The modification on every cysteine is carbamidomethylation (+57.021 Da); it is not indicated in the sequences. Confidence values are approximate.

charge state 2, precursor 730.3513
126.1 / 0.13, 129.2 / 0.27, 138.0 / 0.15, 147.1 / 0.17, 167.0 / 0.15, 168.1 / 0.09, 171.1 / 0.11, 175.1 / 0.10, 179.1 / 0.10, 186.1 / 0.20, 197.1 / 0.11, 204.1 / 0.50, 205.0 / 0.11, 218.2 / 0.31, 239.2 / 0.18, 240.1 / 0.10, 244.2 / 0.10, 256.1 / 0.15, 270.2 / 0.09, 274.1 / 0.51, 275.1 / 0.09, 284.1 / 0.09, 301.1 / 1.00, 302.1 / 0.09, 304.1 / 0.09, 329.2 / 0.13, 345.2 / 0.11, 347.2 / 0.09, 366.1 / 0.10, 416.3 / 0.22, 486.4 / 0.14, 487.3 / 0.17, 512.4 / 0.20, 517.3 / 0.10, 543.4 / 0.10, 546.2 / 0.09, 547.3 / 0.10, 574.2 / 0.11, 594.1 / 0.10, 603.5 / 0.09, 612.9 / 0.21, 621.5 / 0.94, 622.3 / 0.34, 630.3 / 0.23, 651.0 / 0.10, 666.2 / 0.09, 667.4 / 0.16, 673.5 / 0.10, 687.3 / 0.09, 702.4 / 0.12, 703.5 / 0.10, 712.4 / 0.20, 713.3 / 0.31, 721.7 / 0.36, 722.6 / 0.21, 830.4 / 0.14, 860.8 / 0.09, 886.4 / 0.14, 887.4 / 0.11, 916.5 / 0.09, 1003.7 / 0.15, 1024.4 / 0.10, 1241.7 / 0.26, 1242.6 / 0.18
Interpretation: GTDYHKQPWQ[Deamidated]AK
Confidence: 99%
Formula: C66H94N18O20; Bonds covered: 8 of 11; Observed mass: 1458.688 Da
Annotated peaks:
129.2: y1-H2O
147.1: y1
218.2: y2
256.1: b3-H2O
274.1: b3
329.2: y3-H2O
347.2: y3
512.4: y8^2
546.2: a5
574.2: b5
594.1: y9^2
630.3: y5
702.4: b6
721.7: precursor-H2O^2
830.4: b7
886.4: y7

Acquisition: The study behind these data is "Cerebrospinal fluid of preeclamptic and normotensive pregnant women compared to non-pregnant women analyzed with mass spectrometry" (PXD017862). The material is from Homo sapiens. Sample conditions: material: cerebrospinal fluid. Digestion of the proteins employed trypsin. Instrument and fragmentation method: Orbitrap Fusion Lumos, HCD. MS2 resolution: low (0.5 m/z tolerance).